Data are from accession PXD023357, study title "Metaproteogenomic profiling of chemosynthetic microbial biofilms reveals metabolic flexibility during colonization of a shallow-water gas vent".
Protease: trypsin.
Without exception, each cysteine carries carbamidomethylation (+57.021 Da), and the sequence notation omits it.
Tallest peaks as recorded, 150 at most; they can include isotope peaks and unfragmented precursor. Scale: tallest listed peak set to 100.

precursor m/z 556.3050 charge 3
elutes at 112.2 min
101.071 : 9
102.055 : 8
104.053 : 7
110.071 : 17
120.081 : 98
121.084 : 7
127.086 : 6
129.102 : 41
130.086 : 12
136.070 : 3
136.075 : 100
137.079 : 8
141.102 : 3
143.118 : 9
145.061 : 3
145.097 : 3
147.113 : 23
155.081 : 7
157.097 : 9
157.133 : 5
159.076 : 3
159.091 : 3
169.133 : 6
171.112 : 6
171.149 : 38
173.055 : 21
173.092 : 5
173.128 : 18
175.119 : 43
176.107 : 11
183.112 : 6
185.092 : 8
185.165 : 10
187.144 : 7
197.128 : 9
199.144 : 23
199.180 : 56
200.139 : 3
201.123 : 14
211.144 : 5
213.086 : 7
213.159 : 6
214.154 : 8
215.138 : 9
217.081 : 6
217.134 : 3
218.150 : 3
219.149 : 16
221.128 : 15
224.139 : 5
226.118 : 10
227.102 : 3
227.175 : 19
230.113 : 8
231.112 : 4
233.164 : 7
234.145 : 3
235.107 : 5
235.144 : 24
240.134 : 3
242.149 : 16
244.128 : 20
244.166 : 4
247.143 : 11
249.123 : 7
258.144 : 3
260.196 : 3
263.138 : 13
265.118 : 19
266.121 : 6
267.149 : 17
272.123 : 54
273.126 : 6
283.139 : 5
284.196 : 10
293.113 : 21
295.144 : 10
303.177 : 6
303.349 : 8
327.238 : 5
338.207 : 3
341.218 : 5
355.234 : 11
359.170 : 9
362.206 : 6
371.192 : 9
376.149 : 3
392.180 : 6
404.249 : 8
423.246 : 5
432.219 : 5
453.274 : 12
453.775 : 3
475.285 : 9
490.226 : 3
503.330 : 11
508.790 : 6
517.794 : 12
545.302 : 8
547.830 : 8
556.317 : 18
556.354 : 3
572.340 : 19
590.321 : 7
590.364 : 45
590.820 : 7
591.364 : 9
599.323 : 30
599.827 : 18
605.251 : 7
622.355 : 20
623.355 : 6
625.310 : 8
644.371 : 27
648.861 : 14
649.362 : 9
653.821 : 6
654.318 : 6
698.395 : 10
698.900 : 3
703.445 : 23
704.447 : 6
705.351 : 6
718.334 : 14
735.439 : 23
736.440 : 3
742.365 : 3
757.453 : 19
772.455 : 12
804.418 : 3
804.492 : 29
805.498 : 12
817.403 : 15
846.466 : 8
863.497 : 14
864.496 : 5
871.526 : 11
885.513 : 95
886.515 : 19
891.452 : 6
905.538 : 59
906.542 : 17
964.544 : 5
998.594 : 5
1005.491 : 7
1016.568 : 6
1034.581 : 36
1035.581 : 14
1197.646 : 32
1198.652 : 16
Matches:
* DGVVVYT[+27.9949]TTISSLKR, probability 90%
Mods: formylation on T7
Monoisotopic mass: 1665.8938 Da
Bond coverage: 11 of 14
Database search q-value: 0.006
Precursor neutral mass: 1665.893 Da
Residues whose order the peaks leave open: D1-G2, S12-K14
Fragment ions: 175.119 is y(1) +R, 503.330 is y(4) +SLK, 590.364 is y(5) +S, 703.445 is y(6) +I, 804.492 is y(7) +T, 905.538 is y(8) +T, 453.274 is y(8)^2, 1034.581 is y(9) +T[+27.9949], 517.794 is y(9)^2, 1197.646 is y(10) +Y, 599.323 is y(10)^2, 648.861 is y(11)^2 +V, 698.395 is y(12)^2 +V, 173.055 is b(2) +DG, 272.123 is b(3) +V, 371.192 is b(4) +V, 200.139 is y(3)-NH3^2, 1016.568 is y(9)-H2O, 508.790 is y(9)-H2O^2, 590.321 is y(10)-H2O^2, 145.061 is a(2), 244.128 is a(3), 355.234 is internal GVVV, 362.206 is internal VVY, 392.180 is internal VYT[+27.9949], 136.075 is imm(Y), 137.079 is imm(Y) isotope, 273.126 is b(3) isotope, 453.775 is y(8)^2 isotope, 590.820 is y(10)-H2O^2 isotope, 591.364 is y(5) isotope, 599.827 is y(10)^2 isotope, 649.362 is y(11)^2 isotope, 698.900 is y(12)^2 isotope, 704.447 is y(6) isotope, 805.498 is y(7) isotope, 906.542 is y(8) isotope, 1035.581 is y(9) isotope, 1198.652 is y(10) isotope